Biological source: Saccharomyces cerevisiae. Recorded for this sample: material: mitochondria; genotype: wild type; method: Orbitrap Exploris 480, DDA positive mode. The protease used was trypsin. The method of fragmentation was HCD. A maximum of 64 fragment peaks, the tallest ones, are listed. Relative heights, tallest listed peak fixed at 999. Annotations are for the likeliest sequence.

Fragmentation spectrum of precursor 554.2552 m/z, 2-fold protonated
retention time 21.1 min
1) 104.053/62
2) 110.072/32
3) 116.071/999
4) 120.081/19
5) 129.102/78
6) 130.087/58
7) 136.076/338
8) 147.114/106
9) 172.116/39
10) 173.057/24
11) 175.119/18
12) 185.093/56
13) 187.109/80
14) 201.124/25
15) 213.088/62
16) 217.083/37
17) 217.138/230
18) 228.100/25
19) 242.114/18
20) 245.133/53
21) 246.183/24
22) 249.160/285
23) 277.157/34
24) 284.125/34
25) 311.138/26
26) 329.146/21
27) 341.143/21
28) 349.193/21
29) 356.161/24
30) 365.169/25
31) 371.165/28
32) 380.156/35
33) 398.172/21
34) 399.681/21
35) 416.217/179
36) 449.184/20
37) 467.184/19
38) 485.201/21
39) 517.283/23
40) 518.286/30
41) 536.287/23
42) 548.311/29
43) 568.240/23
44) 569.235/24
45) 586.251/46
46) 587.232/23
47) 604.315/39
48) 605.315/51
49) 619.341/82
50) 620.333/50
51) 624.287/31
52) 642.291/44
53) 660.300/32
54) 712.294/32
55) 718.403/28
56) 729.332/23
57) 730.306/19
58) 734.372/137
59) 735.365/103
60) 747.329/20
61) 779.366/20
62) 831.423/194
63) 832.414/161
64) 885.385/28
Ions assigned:
104.053,imm M
116.071,y1
187.109,y2
217.138,a2
242.114,internal-SGP
245.133,b2
329.146,internal-SGPS
642.291,b7-H2O
660.300,b7
729.332,b8-H2O
Rank 1: MISGPSSSSSAP (90%)
Modifications: none | Monoisotopic mass: 1106.4914 Da | Error: +4.0 ppm | Backbone bonds with an ion: 4 of 11 | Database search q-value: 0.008 | Protein match: Holocytochrome-c synthase (CYC3, P06182) | Precursor neutral mass: 1106.496 Da | Order not fixed by the main ion series: M1-I2, S3-S7